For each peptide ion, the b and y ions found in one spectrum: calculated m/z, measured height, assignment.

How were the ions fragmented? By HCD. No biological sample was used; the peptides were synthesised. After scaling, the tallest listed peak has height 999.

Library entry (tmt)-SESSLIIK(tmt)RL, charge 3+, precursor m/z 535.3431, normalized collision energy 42
132.102 33 y1
288.203 164 y2
317.202 229 b1
323.234 98 y3++
379.776 115 y4++
436.318 82 y5++
446.245 295 b2
492.860 65 y6++
533.277 262 b3
536.376 65 y7++
579.892 229 y8++
620.309 999 b4
644.414 147 y9++
645.461 98 y3
658.913 262 b8++
733.393 819 b5
758.545 115 y4
846.477 279 b6
871.629 82 y5
959.561 65 b7
984.713 33 y6
1071.745 33 y7
1158.777 33 y8

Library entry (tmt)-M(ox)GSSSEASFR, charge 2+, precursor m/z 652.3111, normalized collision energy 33
175.119 969 y1
322.187 110 y2
377.206 300 b1
409.219 80 y3
434.227 50 b2
480.257 999 y4
521.259 50 b3
608.291 100 b4
609.299 140 y5
695.323 50 b5
696.331 140 y6
783.363 150 y7
824.366 300 b6
870.395 110 y8
895.403 160 b7
927.417 579 y9
982.435 220 b8
1129.503 80 b9

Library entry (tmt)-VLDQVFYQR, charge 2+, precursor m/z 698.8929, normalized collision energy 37
175.119 659 y1
303.178 100 y2
329.239 639 b1
442.323 220 b2
466.241 90 y3
557.350 949 b3
613.309 120 y4
685.408 879 b4
712.378 100 y5
784.477 799 b5
840.436 999 y6
931.545 519 b6
955.463 280 y7
1068.547 619 y8
1094.608 130 b7

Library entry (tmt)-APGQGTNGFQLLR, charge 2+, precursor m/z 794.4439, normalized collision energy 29
175.119 200 y1
288.203 30 y2
301.207 999 b1
398.260 20 b2
401.287 30 y3
455.282 30 b3
529.346 20 y4
583.340 70 b4
640.362 30 b5
644.344 240 y12++
676.414 20 y5
733.436 60 y6
741.409 40 b6
847.478 40 y7
855.452 40 b7
912.474 60 b8
948.526 30 y8
1005.548 120 y9
1059.542 70 b9
1133.606 30 y10
1187.601 80 b10
1190.628 90 y11
1287.680 959 y12
1300.685 60 b11
1413.769 90 b12

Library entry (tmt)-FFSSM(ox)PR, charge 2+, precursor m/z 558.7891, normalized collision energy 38
175.119 490 y1
272.172 568 y2
377.239 764 b1
524.307 411 b2
611.339 431 b3
698.371 999 b4
740.340 78 y6
845.406 118 b5
942.459 39 b6

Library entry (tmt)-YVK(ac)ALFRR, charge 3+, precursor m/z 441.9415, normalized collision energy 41
166.114 10 y2++
175.119 999 y1
239.648 10 y3++
296.190 30 y4++
331.220 20 y2
331.707 40 b3++
393.234 819 b1
416.761 30 y6++
466.295 60 y7++
478.288 40 y3
492.302 340 b2
497.302 10 b6++
575.353 220 b7++
591.373 30 y4
662.410 240 y5
733.445 70 b4
993.597 10 b6

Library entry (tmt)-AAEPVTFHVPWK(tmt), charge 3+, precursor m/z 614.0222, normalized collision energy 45
301.207 140 b1
330.208 20 y3++
372.244 210 b2
376.276 460 y1
501.287 999 b3
562.355 280 y2
572.329 20 y7++
598.340 180 b4
659.408 500 y3
697.408 290 b5
758.476 40 y4
798.456 320 b6
945.524 80 b7

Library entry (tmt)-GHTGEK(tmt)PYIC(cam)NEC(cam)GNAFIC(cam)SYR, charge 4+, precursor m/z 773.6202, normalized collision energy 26
175.119 70 y1
263.153 10 b3++
293.126 50 y4++
338.182 60 y2
349.668 90 y5++
356.185 50 b5++
356.878 40 b6+++
389.229 40 b7+++
423.202 90 y6++
424.251 60 b2
425.214 180 y3
443.584 180 b8+++
458.721 20 y7++
481.278 190 b9+++
525.298 100 b3
534.622 180 b10+++
534.814 739 b6++
544.253 10 y9++
572.636 240 b11+++
583.340 20 b7++
585.245 719 y4
615.650 699 b12+++
624.268 80 y10++
664.872 230 b8++
668.994 200 b13+++
688.001 100 b14+++
698.329 679 y5
721.414 619 b9++
726.015 519 b15+++
749.694 999 b16+++
798.717 80 b17+++
801.429 210 b10++
836.412 20 b18+++
845.397 679 y6
858.451 230 b11++
916.435 300 y7
922.972 380 b12++
1002.987 80 b13++
1030.477 100 y8
1031.498 160 b14++
1087.499 270 y9
1088.519 220 b15++
1124.038 110 b16++
1197.572 40 b17++
1247.530 130 y10
1376.572 20 y11
1490.615 20 y12

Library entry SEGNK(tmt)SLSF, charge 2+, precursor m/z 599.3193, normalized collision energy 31
166.086 450 y1
217.082 529 b2
253.118 999 y2
274.103 110 b3
373.206 140 b5++
388.146 40 b4
416.722 110 b6++
453.234 30 y4
473.264 110 b7++
745.404 589 b5
810.492 210 y5
832.436 639 b6
924.535 90 y6
945.520 619 b7
981.557 629 y7
1032.552 60 b8

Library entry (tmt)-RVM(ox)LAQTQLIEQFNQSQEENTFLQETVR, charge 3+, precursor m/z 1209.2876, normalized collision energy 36
175.119 330 y1
274.187 110 y2
316.691 10 b3++
373.233 20 b4++
375.235 360 y3
386.271 130 b1
408.752 30 b5++
472.781 60 b6++
485.340 40 b2
504.278 360 y4
523.305 120 b7++
554.293 10 y9++
587.334 999 b8++
632.336 529 y5
643.876 939 b9++
700.418 350 b10++
745.420 509 y6
764.940 480 b11++
816.496 70 b5
828.969 350 b12++
892.489 430 y7
902.503 90 b13++
944.555 100 b6
959.525 140 b14++
993.536 340 y8
1023.554 90 b15++
1045.603 100 b7
1067.070 50 b16++
1107.579 500 y9
1131.099 20 b17++
1173.661 170 b8
1236.622 450 y10
1260.142 20 b19++
1286.745 170 b9
1317.163 10 b20++
1365.664 400 y11
1367.687 90 b21++
1399.829 120 b10
1493.723 190 y12
1528.872 110 b11
1580.755 350 y13
1656.930 30 b12
1708.814 70 y14
1822.857 100 y15
1969.925 40 y16